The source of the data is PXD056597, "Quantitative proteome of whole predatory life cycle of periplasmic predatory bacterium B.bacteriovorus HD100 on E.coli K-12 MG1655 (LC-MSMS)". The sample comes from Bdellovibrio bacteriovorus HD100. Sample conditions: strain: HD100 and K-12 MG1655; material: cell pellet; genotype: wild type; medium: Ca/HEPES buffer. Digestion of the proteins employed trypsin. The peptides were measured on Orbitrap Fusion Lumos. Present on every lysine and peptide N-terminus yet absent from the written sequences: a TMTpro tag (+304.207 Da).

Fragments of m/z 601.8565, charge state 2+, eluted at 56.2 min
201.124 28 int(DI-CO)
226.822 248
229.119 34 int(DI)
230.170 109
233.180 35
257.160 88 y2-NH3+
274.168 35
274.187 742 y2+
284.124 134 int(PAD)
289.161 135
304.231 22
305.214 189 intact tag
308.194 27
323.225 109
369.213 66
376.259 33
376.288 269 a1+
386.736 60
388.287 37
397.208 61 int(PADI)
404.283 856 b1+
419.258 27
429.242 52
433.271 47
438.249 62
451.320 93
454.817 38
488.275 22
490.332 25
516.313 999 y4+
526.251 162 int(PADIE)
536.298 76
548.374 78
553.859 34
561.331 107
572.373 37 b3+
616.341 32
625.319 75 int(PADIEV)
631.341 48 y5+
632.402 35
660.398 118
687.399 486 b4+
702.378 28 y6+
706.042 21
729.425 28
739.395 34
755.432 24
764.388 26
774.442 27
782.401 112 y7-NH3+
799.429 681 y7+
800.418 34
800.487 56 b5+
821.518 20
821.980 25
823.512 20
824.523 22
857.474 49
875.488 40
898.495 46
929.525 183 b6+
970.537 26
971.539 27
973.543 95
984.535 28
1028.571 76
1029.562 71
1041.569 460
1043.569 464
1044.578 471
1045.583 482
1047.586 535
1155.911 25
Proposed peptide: VPADIEVR [99%]
Elemental formula: C47[13C]7H92N12[15N]2O16; Theoretical neutral mass: 1201.6991 Da; Precursor mass error: -0.6 ppm; Intensity explained: 52%; Organism: Bdellovibrio bacteriovorus